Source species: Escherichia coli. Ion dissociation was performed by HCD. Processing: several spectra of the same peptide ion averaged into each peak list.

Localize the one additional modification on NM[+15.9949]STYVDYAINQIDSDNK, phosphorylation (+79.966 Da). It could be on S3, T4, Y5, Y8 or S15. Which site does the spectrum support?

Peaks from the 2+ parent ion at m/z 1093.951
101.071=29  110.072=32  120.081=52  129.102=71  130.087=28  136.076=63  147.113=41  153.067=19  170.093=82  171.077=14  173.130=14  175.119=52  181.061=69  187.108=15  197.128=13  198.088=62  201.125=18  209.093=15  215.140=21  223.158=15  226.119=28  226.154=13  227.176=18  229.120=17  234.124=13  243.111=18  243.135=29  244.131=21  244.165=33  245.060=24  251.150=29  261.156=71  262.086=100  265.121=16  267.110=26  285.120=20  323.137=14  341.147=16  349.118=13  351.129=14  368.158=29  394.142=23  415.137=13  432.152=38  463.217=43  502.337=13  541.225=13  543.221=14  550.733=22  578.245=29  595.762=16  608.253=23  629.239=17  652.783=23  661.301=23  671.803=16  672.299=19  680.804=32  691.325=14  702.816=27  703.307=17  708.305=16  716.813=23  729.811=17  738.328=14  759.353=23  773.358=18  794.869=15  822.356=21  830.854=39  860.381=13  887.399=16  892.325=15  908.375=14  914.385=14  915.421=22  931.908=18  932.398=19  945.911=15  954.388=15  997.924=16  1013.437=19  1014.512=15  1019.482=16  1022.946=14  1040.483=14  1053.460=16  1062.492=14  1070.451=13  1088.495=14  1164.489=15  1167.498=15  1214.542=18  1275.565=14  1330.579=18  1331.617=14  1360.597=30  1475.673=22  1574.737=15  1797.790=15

Y8 is the site: NM[+15.9949]STYVDY[+79.9663]AINQIDSDNK. Y8 accounts for y11++ at 680.804 and y11 at 1360.597, which Y5 cannot do. Y8 accounts for y11++ at 680.804 and y11 at 1360.597, which T4 cannot do. Putting the modification on Y8 matches b3 at 349.118, y11++ at 680.804 and y11 at 1360.597; putting it on S3 does not.

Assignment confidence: 95%
Annotation: b2 (262.09), y1-H2O (129.10), y2 (261.16), imm Y (136.08), b2-CH4SO (198.09), y4 (463.22), y1 (147.11), b4-H2O (432.15), y11++ (680.80), y11 (1360.60), y5 (578.25), imm Q (101.07), y1-NH3 (130.09), b2-NH3 (245.06), y8-H2O (915.42), y2-NH3 (244.13), b3-CH4SO (285.12), y6 (691.33), y14-H2O++ (860.38), b3 (349.12)